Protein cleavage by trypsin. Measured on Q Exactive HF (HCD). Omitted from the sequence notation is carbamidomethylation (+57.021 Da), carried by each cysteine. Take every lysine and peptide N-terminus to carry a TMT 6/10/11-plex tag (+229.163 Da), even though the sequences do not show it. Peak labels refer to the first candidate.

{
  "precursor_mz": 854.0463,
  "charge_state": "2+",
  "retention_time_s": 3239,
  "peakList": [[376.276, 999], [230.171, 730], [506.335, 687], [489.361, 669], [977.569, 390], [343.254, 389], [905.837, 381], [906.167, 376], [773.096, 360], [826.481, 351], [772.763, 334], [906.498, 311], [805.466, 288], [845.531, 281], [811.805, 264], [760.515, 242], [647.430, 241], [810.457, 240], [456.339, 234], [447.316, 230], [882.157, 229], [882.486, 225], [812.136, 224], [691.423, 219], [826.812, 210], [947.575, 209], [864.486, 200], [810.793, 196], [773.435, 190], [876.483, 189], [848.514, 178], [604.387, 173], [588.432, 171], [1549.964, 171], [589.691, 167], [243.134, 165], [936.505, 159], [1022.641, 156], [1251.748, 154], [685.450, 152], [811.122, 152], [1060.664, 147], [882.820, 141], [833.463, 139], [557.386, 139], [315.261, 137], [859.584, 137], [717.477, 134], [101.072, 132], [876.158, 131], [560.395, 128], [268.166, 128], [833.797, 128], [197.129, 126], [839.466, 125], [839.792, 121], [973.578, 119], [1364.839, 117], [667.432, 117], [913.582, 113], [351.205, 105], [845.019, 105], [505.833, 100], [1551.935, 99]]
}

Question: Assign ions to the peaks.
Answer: 376.276 y1; 447.316 y2; 560.395 y3; 647.430 y4; 760.515 y5; 859.584 y6; 1022.641 y7; 1251.748 y9; 1364.839 y10; 343.254 b1; 456.339 b2; 557.386 b3; 685.450 b4; 848.514 b5; 947.575 b6; 1060.664 b7; 667.432 b4-18; 315.261 a1; 845.531 precursor-17^2+; 101.072 imm(Q); 230.171 tag ion

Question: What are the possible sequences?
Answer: LLTQYVLSLAK
Estimated probability: 99%